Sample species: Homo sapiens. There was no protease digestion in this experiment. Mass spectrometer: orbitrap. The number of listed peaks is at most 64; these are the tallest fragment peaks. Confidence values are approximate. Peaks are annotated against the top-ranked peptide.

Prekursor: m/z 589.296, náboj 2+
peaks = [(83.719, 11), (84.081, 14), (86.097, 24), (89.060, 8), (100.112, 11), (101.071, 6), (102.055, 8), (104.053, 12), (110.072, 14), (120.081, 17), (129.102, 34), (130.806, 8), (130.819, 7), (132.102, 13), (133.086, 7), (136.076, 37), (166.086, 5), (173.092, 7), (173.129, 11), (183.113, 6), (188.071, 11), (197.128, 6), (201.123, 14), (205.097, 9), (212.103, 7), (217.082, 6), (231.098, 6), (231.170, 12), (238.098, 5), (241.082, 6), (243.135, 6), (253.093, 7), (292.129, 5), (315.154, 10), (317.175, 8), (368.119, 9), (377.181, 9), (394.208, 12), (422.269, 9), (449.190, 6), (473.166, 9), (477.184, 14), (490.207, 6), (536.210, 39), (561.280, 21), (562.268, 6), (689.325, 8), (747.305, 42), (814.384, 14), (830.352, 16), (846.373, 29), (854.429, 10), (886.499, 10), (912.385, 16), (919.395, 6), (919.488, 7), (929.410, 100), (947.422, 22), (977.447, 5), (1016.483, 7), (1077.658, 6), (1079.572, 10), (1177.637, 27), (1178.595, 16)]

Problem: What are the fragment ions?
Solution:
929.410 → b9-H2O
747.305 → b7
536.210 → b5
846.373 → b8
86.097 → immonium L/I
947.422 → b9
110.072 → immonium H
132.102 → y1
231.170 → y2
368.119 → b3
253.093 → b2

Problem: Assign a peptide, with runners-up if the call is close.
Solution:
  DHDPAPNVTVL, probability 99%

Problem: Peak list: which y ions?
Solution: y1 and y2.